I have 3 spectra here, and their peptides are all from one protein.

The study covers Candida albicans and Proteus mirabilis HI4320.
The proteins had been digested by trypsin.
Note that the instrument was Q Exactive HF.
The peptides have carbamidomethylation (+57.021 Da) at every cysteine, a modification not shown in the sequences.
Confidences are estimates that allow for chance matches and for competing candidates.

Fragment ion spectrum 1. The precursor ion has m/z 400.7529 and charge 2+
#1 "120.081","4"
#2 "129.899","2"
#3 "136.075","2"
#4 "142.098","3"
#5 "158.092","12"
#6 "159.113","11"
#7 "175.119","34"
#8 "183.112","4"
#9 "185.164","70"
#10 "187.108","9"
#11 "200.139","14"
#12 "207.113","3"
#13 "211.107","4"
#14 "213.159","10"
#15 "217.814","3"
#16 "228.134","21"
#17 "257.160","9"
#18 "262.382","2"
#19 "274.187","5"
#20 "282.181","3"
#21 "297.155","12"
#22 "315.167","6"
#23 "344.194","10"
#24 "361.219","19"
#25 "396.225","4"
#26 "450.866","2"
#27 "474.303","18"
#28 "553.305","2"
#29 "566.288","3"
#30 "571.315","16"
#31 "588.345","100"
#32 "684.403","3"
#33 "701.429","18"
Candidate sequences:
1) VINLSVR (prob. 0.99)
Fragment ions: 175.119 (y1+), 274.187 (y2+), 361.219 (y3+), 474.303 (y4+), 588.345 (y5+), 701.429 (y6+), 213.159 (b2+), 158.092 (y1-NH3+), 257.160 (y2-NH3+), 344.194 (y3-NH3+), 571.315 (y5-NH3+), 684.403 (y6-NH3+), 185.164 (a2+), 159.113 (int. SV-CO), 187.108 (int. SV), 200.139 (int. IN-CO), 228.134 (int. IN), 297.155 (int. NLS-H2O), 315.167 (int. NLS)

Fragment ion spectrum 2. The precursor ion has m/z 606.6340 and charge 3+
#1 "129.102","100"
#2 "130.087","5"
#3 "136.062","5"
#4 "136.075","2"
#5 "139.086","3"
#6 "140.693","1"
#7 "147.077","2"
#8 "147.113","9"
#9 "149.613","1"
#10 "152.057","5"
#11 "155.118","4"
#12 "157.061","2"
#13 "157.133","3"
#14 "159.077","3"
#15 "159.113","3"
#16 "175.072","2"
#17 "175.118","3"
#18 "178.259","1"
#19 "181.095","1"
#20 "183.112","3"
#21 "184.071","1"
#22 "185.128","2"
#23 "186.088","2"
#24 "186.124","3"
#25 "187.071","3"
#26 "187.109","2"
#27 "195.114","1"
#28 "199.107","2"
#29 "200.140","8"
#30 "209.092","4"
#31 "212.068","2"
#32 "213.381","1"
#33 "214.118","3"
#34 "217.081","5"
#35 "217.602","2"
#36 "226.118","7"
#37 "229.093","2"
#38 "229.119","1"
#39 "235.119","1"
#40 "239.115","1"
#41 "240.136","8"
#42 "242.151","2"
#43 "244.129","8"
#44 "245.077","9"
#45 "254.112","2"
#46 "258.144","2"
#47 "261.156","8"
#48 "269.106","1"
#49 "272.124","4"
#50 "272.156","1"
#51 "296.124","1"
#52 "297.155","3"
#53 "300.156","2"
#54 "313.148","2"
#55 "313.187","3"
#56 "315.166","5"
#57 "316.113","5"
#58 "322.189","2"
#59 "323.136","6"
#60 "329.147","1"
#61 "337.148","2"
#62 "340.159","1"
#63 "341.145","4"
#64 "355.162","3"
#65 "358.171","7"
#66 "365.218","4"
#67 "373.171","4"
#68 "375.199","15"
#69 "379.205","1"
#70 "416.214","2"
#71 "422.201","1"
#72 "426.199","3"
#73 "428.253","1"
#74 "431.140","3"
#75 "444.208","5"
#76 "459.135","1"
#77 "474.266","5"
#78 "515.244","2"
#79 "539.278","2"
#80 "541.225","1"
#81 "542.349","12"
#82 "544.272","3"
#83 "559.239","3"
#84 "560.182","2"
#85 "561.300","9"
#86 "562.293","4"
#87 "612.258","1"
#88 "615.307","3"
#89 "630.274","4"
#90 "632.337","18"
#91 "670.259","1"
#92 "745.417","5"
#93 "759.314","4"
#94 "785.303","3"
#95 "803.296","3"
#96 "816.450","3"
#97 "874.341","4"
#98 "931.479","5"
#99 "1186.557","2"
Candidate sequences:
1) AKDEADEKDAIASVNNK (prob. 0.99)
Fragment ions: 147.113 (y1+), 261.156 (y2+), 375.199 (y3+), 474.266 (y4+), 561.300 (y5+), 632.337 (y6+), 745.417 (y7+), 816.450 (y8+), 931.479 (y9+), 200.140 (b2+), 315.166 (b3+), 444.208 (b4+), 515.244 (b5+), 630.274 (b6+), 759.314 (b7+), 1186.557 (b11+), 129.102 (y1-H2O+), 130.087 (y1-NH3+), 244.129 (y2-NH3+), 358.171 (y3-NH3+), 544.272 (y5-NH3+), 615.307 (y6-NH3+), 183.112 (b2-NH3+), 297.155 (b3-H2O+), 426.199 (b4-H2O+), 612.258 (b6-H2O+), 416.214 (a4+), 240.136 (int. ASV-H2O), 258.144 (int. ASV), 300.156 (int. DAI), 316.113 (int. DEA), 355.162 (int. KDE-H2O), 373.171 (int. KDE), 428.253 (int. KDAI), 431.140 (int. DEAD)

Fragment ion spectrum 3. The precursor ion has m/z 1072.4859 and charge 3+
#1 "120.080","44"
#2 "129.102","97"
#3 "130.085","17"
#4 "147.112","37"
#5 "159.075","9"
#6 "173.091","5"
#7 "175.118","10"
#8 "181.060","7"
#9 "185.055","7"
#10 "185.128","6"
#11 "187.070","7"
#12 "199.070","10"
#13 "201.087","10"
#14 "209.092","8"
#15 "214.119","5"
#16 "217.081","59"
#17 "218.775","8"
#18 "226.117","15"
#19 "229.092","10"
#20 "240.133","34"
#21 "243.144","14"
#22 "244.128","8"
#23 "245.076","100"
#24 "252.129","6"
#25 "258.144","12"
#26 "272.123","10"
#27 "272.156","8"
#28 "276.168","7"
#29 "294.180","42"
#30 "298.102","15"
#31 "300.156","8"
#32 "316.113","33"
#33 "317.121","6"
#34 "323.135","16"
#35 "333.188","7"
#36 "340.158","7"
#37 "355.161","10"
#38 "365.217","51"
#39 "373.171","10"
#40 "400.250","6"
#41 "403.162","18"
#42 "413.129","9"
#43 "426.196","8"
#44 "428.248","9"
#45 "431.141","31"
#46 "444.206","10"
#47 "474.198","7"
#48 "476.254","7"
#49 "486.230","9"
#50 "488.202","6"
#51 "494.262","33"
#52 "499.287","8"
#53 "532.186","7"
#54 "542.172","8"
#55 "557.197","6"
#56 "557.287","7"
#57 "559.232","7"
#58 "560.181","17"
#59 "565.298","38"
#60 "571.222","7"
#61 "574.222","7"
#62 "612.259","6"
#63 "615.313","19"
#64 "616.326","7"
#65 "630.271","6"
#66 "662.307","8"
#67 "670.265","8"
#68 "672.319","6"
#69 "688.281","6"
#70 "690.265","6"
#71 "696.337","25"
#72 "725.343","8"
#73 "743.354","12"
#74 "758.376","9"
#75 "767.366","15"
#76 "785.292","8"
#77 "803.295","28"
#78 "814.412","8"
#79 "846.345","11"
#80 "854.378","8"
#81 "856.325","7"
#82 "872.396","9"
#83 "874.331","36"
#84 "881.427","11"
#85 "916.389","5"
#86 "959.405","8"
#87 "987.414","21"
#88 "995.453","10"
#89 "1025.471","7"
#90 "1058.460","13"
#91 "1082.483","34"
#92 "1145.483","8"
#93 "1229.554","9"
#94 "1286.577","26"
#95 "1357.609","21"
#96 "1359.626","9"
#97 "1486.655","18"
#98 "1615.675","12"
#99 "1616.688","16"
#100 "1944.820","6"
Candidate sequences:
1) DEADEKDAIASVNNKEEAGFSNNAMAEAFK (prob. 0.99)
Fragment ions: 147.112 (y1+), 294.180 (y2+), 365.217 (y3+), 494.262 (y4+), 565.298 (y5+), 696.337 (y6+), 767.366 (y7+), 881.427 (y8+), 995.453 (y9+), 1082.483 (y10+), 1229.554 (y11+), 1286.577 (y12+), 1357.609 (y13+), 1486.655 (y14+), 1615.675 (y15+), 872.396 (y16++), 245.076 (b2+), 316.113 (b3+), 431.141 (b4+), 560.181 (b5+), 688.281 (b6+), 803.295 (b7+), 874.331 (b8+), 987.414 (b9+), 1058.460 (b10+), 1145.483 (b11+), 129.102 (y1-H2O+), 130.085 (y1-NH3+), 276.168 (y2-H2O+), 476.254 (y4-H2O+), 340.158 (y6-NH3++), 298.102 (b3-H2O+), 413.129 (b4-H2O+), 542.172 (b5-H2O+), 670.265 (b6-H2O+), 785.292 (b7-H2O+), 856.325 (b8-H2O+), 217.081 (a2+), 532.186 (a5+), 846.345 (a8+), 159.075 (int. AS), 173.091 (int. EA-CO), 185.128 (int. AI), 187.070 (int. AD), 201.087 (int. EA), 214.119 (int. VN), 229.092 (int. NN), 240.133 (int. EK-H2O), 243.144 (int. NK), 244.128 (int. KD), 258.144 (int. EK), 272.123 (int. AEA), 300.156 (int. DAI), 355.161 (int. DEK-H2O), 373.171 (int. DEK), 403.162 (int. AMAE), 428.248 (int. KDAI), 444.206 (int. ADEK), 486.230 (int. NNKE), 120.080 (imm F), 1616.688 (y15+ M+1)

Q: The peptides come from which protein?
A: 30S ribosomal protein S1 (rpsA, B4ET27, Proteus mirabilis).

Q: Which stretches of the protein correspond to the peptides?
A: VINLSVR (514-520), AKDEADEKDAIASVNNK (521-537), DEADEKDAIASVNNKEEAGFSNNAMAEAFK (523-552).

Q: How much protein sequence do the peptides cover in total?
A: The peptides include 39 of the 557 residues of the protein (7%).